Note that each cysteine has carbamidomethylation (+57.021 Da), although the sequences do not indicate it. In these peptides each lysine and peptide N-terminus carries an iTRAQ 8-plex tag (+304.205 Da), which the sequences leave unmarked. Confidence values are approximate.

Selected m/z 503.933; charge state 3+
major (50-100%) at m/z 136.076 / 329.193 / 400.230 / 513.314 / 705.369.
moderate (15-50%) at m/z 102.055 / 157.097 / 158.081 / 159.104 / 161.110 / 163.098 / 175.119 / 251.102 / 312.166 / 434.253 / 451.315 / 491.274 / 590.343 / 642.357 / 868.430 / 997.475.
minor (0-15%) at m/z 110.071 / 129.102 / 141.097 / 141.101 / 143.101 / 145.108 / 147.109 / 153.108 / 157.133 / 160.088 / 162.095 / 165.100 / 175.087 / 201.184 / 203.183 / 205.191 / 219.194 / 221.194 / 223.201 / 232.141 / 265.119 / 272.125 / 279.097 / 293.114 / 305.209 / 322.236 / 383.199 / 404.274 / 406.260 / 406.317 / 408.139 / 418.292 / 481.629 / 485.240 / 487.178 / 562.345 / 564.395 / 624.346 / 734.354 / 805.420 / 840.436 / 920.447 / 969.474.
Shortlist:
1) EGVDYELAPGR, secure
Cleavages seen: 10 of 10 | Species: Phaeodactylum tricornutum | Neutral mass: 1508.777 Da
Fragment matches: 102.055 = imm(E), 129.102 = int(GV-CO), 136.076 = imm(Y), 157.097 = int(GV), 165.100 = y3²⁺, 175.119 = y1, 232.141 = y2, 251.102 = int(DY-CO), 265.119 = int(YE-CO), 272.125 = int(GVD), 279.097 = int(DY), 293.114 = int(YE), 312.166 = y3-NH3, 329.193 = y3, 383.199 = y4-NH3, 400.230 = y4, 406.260 = a1, 408.139 = int(DYE), 434.253 = b1, 491.274 = b2, 513.314 = y5, 562.345 = a3, 590.343 = b3, 624.346 = y6-H2O, 642.357 = y6, 705.369 = b4, 805.420 = y7, 840.436 = a5, 868.430 = b5, 920.447 = y8, 997.475 = b6

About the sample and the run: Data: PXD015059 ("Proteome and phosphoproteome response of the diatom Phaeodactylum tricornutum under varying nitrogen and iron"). Sample species: Phaeodactylum tricornutum. Conditions of this sample: material: cells. Digestion of the proteins employed trypsin. Analysis was carried out on LTQ Orbitrap Velos.